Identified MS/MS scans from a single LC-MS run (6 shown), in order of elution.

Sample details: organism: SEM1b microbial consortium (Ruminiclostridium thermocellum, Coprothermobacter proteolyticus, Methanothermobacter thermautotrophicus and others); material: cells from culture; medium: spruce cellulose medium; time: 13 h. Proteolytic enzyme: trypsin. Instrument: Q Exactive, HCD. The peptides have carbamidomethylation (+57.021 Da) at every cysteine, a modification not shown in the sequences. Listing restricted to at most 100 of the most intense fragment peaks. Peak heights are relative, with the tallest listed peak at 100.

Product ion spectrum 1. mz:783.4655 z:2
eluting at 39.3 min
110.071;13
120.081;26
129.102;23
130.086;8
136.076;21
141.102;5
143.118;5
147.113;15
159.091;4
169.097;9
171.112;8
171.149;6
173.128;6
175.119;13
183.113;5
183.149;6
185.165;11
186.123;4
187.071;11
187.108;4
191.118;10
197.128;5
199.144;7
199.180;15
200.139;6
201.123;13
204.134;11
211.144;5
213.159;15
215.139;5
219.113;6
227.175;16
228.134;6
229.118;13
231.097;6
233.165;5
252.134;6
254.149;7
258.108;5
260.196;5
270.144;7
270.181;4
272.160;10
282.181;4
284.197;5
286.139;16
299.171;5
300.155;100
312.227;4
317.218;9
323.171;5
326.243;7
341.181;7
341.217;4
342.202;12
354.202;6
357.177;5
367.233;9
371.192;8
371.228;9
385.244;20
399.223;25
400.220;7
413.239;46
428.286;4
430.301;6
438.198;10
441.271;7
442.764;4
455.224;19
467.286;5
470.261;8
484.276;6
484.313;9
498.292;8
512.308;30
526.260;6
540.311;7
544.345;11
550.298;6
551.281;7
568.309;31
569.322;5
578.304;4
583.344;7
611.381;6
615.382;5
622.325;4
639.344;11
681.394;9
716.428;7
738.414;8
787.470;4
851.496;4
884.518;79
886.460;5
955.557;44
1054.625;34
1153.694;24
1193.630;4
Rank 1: ADLIVVAPATANIIGK
Assignment confidence: 99%
Calculated mass: 1564.9188 Da
Precursor error: -1.5 ppm
Source protein: Coenzyme A biosynthesis bifunctional protein CoaBC (coaBC, A3DF16)
Location: 81-96
Order taken from the database: A1-D2
Ions assigned:
- b3+, 300.155
- y9+, 884.518
- b4+, 413.239
- y10+, 955.557
- y11+, 1054.625
- internal PATANI, 568.309
- b5+, 512.308
- y12+, 1153.694
- y1-H2O+, 129.102
- a4+, 385.244
- internal PATAN, 455.224
- internal LI, 227.175
- internal LI-CO, 199.180
- y1+, 147.113
- internal IV, 213.159
- internal DL-CO, 201.123
- internal DL, 229.118
- internal DLI, 342.202
- b2+, 187.071
- y5+, 544.345
- y2+, 204.134
- internal IV-CO, 185.165
- a3+, 272.160
- internal VVAP, 367.233
- a5+, 484.313
- internal AP, 169.097
- y3+, 317.218
- y1-NH3+, 130.086
- y7+, 716.428
- internal VV, 199.144
- internal PAT, 270.144
- internal APAT, 341.181
- internal TANI, 400.220
- internal LIV, 326.243
- internal DLIV, 441.271
- b6+, 611.381
- internal PAT-H2O, 252.134
- internal NI, 228.134
- internal VV-CO, 171.149
- y4+, 430.301
- internal NI-CO, 200.139
- internal IIG, 284.197
- internal ANI, 299.171
- internal AP-CO, 141.102
- y6+, 615.382
- internal IVV, 312.227
- y8+, 787.470
- y2-H2O+, 186.123
- internal NII, 341.217
- y2-NH3+, 187.108
- internal VVA, 270.181
- y9++, 442.764
Probably mixed in: GIDIALFSAGASVSEK, charge 2, m/z 782.91; its peaks: b2+ 171.112, b3+ 286.139, b4+ 399.223, b5+ 470.261, b6+ 583.344

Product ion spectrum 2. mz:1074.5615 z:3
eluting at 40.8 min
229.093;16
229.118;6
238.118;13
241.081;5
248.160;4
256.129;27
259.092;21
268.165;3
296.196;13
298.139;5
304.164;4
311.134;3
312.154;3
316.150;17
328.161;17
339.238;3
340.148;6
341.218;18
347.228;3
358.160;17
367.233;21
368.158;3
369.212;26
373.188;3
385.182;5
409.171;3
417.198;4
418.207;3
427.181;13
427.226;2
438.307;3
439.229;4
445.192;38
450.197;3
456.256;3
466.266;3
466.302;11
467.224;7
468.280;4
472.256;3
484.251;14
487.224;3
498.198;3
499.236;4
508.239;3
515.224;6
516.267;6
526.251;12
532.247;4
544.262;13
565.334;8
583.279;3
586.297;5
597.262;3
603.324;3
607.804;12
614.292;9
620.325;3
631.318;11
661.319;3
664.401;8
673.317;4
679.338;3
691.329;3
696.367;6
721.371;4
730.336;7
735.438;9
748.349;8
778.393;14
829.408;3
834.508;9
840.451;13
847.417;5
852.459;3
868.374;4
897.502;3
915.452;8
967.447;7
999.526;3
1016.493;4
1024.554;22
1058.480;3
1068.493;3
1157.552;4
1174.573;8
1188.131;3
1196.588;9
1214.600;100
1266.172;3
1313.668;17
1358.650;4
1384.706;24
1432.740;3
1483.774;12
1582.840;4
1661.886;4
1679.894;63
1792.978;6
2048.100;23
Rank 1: SVEEVFGVNNVPSALPVVAVPTTHGTGSEVTK
Assignment confidence: 99%
Calculated mass: 3220.6616 Da
Precursor error: +0.3 ppm
Source protein: NADPH-dependent butanol dehydrogenase (COPRO5265_1050, B5Y9C1)
Location: 114-145
Order taken from the database: S1-E3, N9-V11, P12-S13, P21-T22, G27-E29, T31-K32
Ions assigned:
- y12+, 1214.600
- y17+, 1679.894
- b4+, 445.192
- internal PSA, 256.129
- internal PSAL, 369.212
- y14+, 1384.706
- y21+, 2048.100
- y21++, 1024.554
- internal EE, 259.092
- internal PVVA, 367.233
- internal VNN, 328.161
- y13+, 1313.668
- internal VEE, 358.160
- b3+, 316.150
- internal NN, 229.093
- y8+, 778.393
- b5+, 544.262
- internal PSA-H2O, 238.118
- internal PVV, 296.196
- y17++, 840.451
- b4-H2O+, 427.181
- y15+, 1483.774
- b5-H2O+, 526.251
- y12++, 607.804
- internal PVVAV, 466.302
- y12-H2O+, 1196.588
- internal PSALPV, 565.334
- b7+, 748.349
- y9+, 915.452
- b11+, 1174.573
- b7-H2O+, 730.336
- a5+, 516.267
- internal VEE-H2O, 340.148
- internal VE, 229.118
- y18+, 1792.978
- internal GVNN, 385.182
- b8+, 847.417
- internal EE-H2O, 241.081
- b3-H2O+, 298.139
- y10+, 1016.493
- internal VFG, 304.164
- y2+, 248.160
- b6-H2O+, 673.317
- y7+, 721.371
- a4+, 417.198
- y16+, 1582.840
- b13+, 1358.650
- y17-H2O+, 1661.886
- b11-NH3+, 1157.552
- b8-H2O+, 829.408
- internal FGVN, 418.207
- b6+, 691.329
- internal PSALP, 466.266
- y24++, 1188.131
- internal AVP, 268.165
- y26++, 1266.172
- y6+, 620.325
- b10-NH3+, 1058.480
- y3+, 347.228
- internal VNNV, 427.226

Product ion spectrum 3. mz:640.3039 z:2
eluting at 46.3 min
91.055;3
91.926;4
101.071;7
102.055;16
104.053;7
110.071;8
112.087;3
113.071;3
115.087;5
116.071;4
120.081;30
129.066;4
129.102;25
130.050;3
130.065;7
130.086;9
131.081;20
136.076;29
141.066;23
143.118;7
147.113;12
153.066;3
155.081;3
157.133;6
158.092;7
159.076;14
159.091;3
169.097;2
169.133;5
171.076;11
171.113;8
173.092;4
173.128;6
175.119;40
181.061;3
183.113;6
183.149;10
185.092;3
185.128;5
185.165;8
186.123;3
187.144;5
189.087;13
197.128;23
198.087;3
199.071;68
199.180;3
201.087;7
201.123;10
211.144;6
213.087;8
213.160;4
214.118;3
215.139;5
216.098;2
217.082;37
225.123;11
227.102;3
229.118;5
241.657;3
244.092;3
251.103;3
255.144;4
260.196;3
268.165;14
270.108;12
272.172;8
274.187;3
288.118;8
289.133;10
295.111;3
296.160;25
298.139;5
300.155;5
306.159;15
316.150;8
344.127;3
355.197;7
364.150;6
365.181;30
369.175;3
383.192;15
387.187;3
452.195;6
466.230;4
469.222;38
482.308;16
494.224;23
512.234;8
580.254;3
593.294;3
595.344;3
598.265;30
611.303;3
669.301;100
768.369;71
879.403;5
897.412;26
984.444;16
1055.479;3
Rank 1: [Gln->pyro-Glu]-QLASEVAEYMR
Assignment confidence: 99%
Calculated mass: 1278.5914 Da
Precursor error: +1.4 ppm
Source protein: Fructose-1,6-bisphosphate aldolase/phosphatase (fbp, O27721)
Location: 320-330
Order taken from the database: Q1-L2
Ions assigned:
- y5+, 669.301
- y6+, 768.369
- internal SE-H2O, 199.071
- y1+, 175.119
- y3+, 469.222
- internal SE, 217.082
- b4-H2O+, 365.181
- y4+, 598.265
- imm(Y), 136.076
- y7+, 897.412
- b3+, 296.160
- b5-H2O+, 494.224
- a2+, 197.128
- internal AS-H2O, 141.066
- internal AS-CO, 131.081
- y8+, 984.444
- imm(E), 102.055
- b4+, 383.192
- y2+, 306.159
- a3+, 268.165
- internal AS, 159.076
- internal SE-CO, 189.087
- internal ASE-H2O, 270.108
- b2+, 225.123
- internal EV-CO, 201.123
- y2-NH3+, 289.133
- b5+, 512.234
- internal SEV, 316.150
- internal ASE, 288.118
- internal VA, 171.113
- internal AE, 201.087
- imm(Q), 101.071
- imm(M), 104.053
- internal VA-CO, 143.118
- a4+, 355.197
- y1-NH3+, 158.092
- y3-NH3+, 452.195
- internal AEY, 364.150
- internal LA-CO, 157.133
- internal LA, 185.128
- y7-H2O+, 879.403
- internal SEV-H2O, 298.139
- internal EVA, 300.155
- internal EV, 229.118
- internal AE-CO, 173.092
- imm(R-NH3), 112.087
- b6+, 611.303
- y9+, 1055.479
- y4-H2O+, 580.254
- internal YM, 295.111
- internal ASEV, 387.187
- b6-H2O+, 593.294

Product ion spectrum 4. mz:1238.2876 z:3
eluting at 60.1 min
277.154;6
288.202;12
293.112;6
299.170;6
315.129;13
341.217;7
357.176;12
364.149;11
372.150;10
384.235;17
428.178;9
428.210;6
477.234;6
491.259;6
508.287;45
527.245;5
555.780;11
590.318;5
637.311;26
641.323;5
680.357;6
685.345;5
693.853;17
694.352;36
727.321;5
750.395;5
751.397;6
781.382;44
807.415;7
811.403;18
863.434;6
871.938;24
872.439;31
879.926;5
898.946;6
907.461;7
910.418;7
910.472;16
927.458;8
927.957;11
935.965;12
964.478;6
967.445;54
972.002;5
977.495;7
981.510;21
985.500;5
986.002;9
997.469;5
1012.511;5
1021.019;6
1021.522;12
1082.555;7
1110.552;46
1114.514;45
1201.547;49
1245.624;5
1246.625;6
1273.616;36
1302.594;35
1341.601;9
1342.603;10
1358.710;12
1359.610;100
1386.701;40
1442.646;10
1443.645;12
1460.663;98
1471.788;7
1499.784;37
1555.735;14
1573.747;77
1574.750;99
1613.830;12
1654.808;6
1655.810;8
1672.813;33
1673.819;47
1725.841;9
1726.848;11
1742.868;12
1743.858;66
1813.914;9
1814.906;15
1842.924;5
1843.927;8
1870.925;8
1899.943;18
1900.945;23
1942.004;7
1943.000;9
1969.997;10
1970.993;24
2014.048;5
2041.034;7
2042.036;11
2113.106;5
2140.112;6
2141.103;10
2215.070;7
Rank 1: LNRPSNEVAEYLLNEAGVAVLTGTSFGESGEGYLR
Assignment confidence: 99%
Calculated mass: 3711.8380 Da
Precursor error: +0.8 ppm
Source protein: Aminotransferase (COPRO5265_1194, B5Y9Q5)
Location: 331-365
Order taken from the database: L1-R3, P4-E7, G30-E31, G32-Y33, L34-R35
Ions assigned:
- y13+, 1359.610
- y15+ 13C, 1574.750
- y14+, 1460.663
- y15+, 1573.747
- y17+, 1743.858
- y9+, 967.445
- y11+, 1201.547
- y16+ 13C, 1673.819
- b10+, 1110.552
- y10+, 1114.514
- y4+, 508.287
- y7+, 781.382
- b12+, 1386.701
- b13+, 1499.784
- y6+, 694.352
- b11+, 1273.616
- y12+, 1302.594
- y16+, 1672.813
- b15++ 13C, 872.439
- b11++, 637.311
- y20+, 1970.993
- b15++, 871.938
- y19+ 13C, 1900.945
- b9+, 981.510
- y19+, 1899.943
- b7+, 811.403
- b12++, 693.853
- b3+, 384.235
- b8+, 910.472
- b16+ 13C, 1814.906
- y15-H2O+, 1555.735
- internal NEA, 315.129
- b14+, 1613.830
- y14-NH3+, 1443.645
- internal LNE, 357.176
- b15+, 1742.868
- b17++, 935.965
- b19++ 13C, 1021.522
- y2+, 288.202
- a12+, 1358.710
- b10++, 555.780
- b19+ 13C, 2042.036
- b15-NH3+ 13C, 1726.848
- b17-NH3++ 13C, 927.957
- internal AEY, 364.149
- y13-H2O+ 13C, 1342.603
- y14-H2O+, 1442.646
- b20+ 13C, 2141.103
- b18+, 1969.997
- internal NEAG, 372.150
- b16+, 1813.914
- a18+ 13C, 1943.000
- y20++, 986.002
- b15-NH3+, 1725.841
- y13-H2O+, 1341.601
- internal PSNE, 428.178
- y18+ 13C, 1843.927
- b17+, 1870.925
- y16-H2O+ 13C, 1655.810
- b17-NH3++, 927.458
- a13+, 1471.788
- y8+, 910.418
- a18+, 1942.004
- b19+, 2041.034
- b14++, 807.415
- internal LLN, 341.217
- a10+, 1082.555
- b16++, 907.461
- internal LNEA, 428.210
- b16-NH3++, 898.946
- internal YL, 277.154
- a11+ 13C, 1246.625
- internal EY, 293.112
- b20+, 2140.112
- internal AEYL, 477.234
- b9-NH3+, 964.478
- b9++, 491.259
- internal AGVA, 299.170
- y16-H2O+, 1654.808
- b19++, 1021.019
- b13++, 750.395
- a11+, 1245.624
- internal PSNEV, 527.245
- y18+, 1842.924
- b12-NH3++, 685.345
- b19-NH3++, 1012.511
- b18++, 985.500

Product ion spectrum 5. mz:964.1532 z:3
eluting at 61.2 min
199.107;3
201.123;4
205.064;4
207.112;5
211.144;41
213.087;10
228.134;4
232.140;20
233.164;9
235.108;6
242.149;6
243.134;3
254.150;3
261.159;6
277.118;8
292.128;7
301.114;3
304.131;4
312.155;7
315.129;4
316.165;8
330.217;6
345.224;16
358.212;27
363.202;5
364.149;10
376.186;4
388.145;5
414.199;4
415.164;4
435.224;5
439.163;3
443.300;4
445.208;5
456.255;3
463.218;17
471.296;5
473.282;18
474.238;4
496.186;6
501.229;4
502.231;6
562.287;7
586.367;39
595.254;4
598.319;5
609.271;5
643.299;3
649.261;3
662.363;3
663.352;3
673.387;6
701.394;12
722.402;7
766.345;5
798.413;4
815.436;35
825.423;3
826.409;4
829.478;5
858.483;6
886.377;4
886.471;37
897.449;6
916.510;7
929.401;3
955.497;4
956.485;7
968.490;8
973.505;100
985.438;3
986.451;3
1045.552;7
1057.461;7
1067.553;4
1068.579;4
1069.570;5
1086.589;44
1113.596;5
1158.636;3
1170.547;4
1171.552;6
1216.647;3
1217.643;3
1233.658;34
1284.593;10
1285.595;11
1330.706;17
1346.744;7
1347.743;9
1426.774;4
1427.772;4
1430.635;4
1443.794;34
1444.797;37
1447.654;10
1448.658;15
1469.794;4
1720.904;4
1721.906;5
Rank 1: VSFEVGM[Oxidation]YQLGGYPLFLSANDIQLGR
Assignment confidence: 99%
Calculated mass: 2889.4371 Da
Precursor error: +0.2 ppm
Source protein: Ornithine carbamoyltransferase (Cthe_1869, A3DGL1)
Location: 56-81
Order taken from the database: V1-E4, G6-M7, G25-R26
Ions assigned:
- y9+, 973.505
- y10+, 1086.589
- internal PL, 211.144
- y5+, 586.367
- y13+ 13C, 1444.797
- y8+, 886.471
- y7+, 815.436
- y13+, 1443.794
- y11+, 1233.658
- internal PLF, 358.212
- y2+, 232.140
- y4+, 473.282
- b4+, 463.218
- y3+, 345.224
- b13+ 13C, 1448.658
- y6+, 701.394
- b12+ 13C, 1285.595
- b13+, 1447.654
- b12+, 1284.593
- internal SFE, 364.149
- y12+ 13C, 1347.743
- internal LF-CO, 233.164
- internal FE, 277.118
- b3-H2O+, 316.165
- b9+, 1057.461
- b5+, 562.287
- y9-NH3+, 956.485
- y12+, 1346.744
- y13++, 722.402
- internal YQ, 292.128
- internal LF, 261.159
- internal GM[Oxidation]YQ, 496.186
- b10+ 13C, 1171.552
- internal QL, 242.149
- internal SF, 235.108
- b7+, 766.345
- internal PLFL, 471.296
- internal SF-CO, 207.112
- internal SAND, 388.145
- b4-H2O+, 445.208
- y10-NH3+, 1069.570
- y16+ 13C, 1721.906
- y8-NH3++, 435.224
- internal LGG, 228.134
- y13-NH3+ 13C, 1427.772
- b13-NH3+, 1430.635
- internal VGM[Oxidation], 304.131
- b10+, 1170.547
- y16+, 1720.904
- internal GM[Oxidation], 205.064
- y9-H2O+, 955.497
- internal FEV, 376.186
- y13-NH3+, 1426.774
- internal LS, 201.123
- internal ANDI, 414.199
- y10-H2O+, 1068.579
- y7-NH3+, 798.413
- y4-NH3+, 456.255
- internal M[Oxidation]YQ, 439.163
- internal AND, 301.114
- b8+, 929.401

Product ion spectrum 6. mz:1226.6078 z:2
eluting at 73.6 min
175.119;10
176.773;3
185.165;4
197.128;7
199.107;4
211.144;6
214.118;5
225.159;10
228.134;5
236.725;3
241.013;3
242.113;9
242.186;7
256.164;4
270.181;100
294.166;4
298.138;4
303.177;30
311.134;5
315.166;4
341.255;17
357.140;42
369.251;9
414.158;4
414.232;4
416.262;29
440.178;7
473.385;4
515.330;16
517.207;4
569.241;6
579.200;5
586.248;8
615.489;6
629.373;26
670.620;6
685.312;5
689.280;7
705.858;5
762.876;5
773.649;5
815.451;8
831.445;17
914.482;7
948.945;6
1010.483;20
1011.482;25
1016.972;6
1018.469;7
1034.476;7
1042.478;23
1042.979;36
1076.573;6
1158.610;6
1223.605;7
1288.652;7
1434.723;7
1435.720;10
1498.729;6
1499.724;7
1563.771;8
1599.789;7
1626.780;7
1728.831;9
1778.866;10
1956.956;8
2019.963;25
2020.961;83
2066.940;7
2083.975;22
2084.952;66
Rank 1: VGIVPGSDTGAFEM[Oxidation]LM[Oxidation]WNVLGAR
Assignment confidence: 90%
Calculated mass: 2451.1927 Da
Precursor error: +3.4 ppm
Source protein: phosphoserine transaminase (Cthe_0295, A3DC54)
Location: 65-87
Order taken from the database: V1-I3, P5-T9, G10-A11, F12-M16, G21-A22
Ions assigned:
- b3+, 270.181
- internal PGSD, 357.140
- y19++ 13C, 1042.979
- y3+, 303.177
- y4+, 416.262
- y6+, 629.373
- y19-CH4SO+, 2019.963
- y19++, 1042.478
- y19+, 2083.975
- y19-CH4SO++, 1010.483
- a4+, 341.255
- y5+, 515.330
- y1+, 175.119
- y12-CH4SO+ 13C, 1435.720
- b4+, 369.251
- internal PGS, 242.113
- y7+, 815.451
- y14+, 1626.780
- y12-CH4SO+, 1434.723
- y19-NH3+, 2066.940
- y12+ 13C, 1499.724
- a3+, 242.186
- y10-CH4SO+, 1158.610
- y12+, 1498.729